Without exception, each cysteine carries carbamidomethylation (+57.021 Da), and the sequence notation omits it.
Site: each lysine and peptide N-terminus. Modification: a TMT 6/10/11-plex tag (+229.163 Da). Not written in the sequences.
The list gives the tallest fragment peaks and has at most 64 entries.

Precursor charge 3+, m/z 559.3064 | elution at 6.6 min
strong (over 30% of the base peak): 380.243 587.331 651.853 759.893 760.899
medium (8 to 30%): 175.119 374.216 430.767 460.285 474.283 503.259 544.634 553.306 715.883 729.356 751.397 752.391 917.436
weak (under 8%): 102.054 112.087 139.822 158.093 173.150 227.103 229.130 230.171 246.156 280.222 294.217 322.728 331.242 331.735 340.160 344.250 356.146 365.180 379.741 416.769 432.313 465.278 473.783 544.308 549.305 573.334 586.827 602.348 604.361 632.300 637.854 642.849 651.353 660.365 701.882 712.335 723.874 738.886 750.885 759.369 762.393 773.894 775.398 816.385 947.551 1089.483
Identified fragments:
  175.119 y1 +R
  246.156 y2 +A
  374.216 y3 +Q
  503.259 y4 +E
  632.300 y5 +E
  729.356 y6 +P
  365.180 y6^2+
  816.385 y7 +S
  917.436 y8 +T
  1089.483 y10 +GD
  294.217 b1^2+ +K
  322.728 b2^2+ +G
  380.243 b3^2+ +D
  430.767 b4^2+ +T
  947.551 b5 +S
  474.283 b5^2+
  587.331 b7^2+ +PE
  651.853 b8^2+ +E
  715.883 b9^2+ +Q
  751.397 b10^2+ +A
  158.093 y1-NH3
  229.130 y2-NH3
  712.335 y6-NH3
  465.278 b5-H2O^2+
  642.849 b8-H2O^2+
  553.306 prec-H2O^3+
  227.103 internal-PE
  356.146 internal-PEE
  102.054 imm(E)
  112.087 imm(R-NH3)
  230.171 cleaved tag
Sequence: KGDTSPEEQAR (prob. 99%)
Modified residues: only the fixed ones
Molecular formula: C64[13C]8H120N18[15N]2O25
Precursor error: +1.9 ppm
Explained intensity: 57%
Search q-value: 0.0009
Observed mass: 1674.897 Da
Order taken from the database: none

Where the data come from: Species: Chlamydomonas reinhardtii. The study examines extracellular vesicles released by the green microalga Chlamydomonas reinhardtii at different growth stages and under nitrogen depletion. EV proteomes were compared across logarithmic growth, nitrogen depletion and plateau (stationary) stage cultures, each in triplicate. Experimental condition: material: extracellular vesicles from culture medium. Digestion enzyme: trypsin. Setup: Orbitrap Fusion, HCD.